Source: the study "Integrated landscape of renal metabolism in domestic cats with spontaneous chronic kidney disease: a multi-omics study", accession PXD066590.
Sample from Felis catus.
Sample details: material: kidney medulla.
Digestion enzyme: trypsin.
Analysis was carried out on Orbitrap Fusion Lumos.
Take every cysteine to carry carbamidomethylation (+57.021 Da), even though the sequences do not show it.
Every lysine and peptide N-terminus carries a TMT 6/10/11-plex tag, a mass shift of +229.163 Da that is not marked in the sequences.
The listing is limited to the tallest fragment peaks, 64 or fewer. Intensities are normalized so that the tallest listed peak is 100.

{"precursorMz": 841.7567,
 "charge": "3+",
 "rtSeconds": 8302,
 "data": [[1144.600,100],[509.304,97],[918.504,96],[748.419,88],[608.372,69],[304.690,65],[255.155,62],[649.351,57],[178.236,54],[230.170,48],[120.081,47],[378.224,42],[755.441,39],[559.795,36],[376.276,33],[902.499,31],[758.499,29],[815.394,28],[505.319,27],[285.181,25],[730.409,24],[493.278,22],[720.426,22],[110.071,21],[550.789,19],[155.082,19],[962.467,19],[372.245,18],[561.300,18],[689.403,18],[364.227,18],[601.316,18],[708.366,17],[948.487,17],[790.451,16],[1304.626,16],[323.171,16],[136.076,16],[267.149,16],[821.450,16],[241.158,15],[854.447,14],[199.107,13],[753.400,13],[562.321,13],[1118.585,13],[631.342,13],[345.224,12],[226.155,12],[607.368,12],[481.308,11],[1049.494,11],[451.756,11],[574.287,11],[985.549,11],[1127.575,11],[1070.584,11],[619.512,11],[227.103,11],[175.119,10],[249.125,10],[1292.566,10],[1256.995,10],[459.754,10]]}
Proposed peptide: AAHVFFTDTCPEPLFSELGR
Assignment confidence: 0.99
Modified residues: only the fixed ones; Molecular formula: C112[13C]4H172N27[15N]O33S; Intensity explained: 58%; Backbone bonds with an ion: 14 of 19; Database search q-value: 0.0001; Protein: Syntaxin binding protein 2 (STXBP2, A0ABI8ABW8); Residues the ladder does not order: A1-A2, T7-D8, P11-E12, S16-E17, L18-G19
Marked peaks:
| m/z | ion |
|---|---|
| 110.071 | Imm-H |
| 120.081 | Imm-F |
| 175.119 | y1 |
| 199.107 | int(PE-CO) |
| 227.103 | int(PE) |
| 230.170 | intact tag |
| 249.125 | int(FT) |
| 255.155 | b3++ |
| 304.690 | b4++ |
| 345.224 | y3 |
| 372.245 | b2 |
| 378.224 | b5++ |
| 451.756 | b6++ |
| 459.754 | y8++ |
| 481.308 | a3 |
| 493.278 | b7-H2O++ |
| 509.304 | b3 |
| 550.789 | b8-H2O++ |
| 559.795 | b8++ |
| 561.300 | y5 |
| 574.287 | int(PLFSE) |
| 601.316 | b9-H2O++ |
| 608.372 | b4 |
| 708.366 | y6 |
| 755.441 | b5 |
| 821.450 | y7 |
| 918.504 | y8 |
| 985.549 | b7-H2O |
| 1118.585 | b8 |
| 1127.575 | y10-NH3 |
| 1144.600 | y10 |
| 1304.626 | y11 |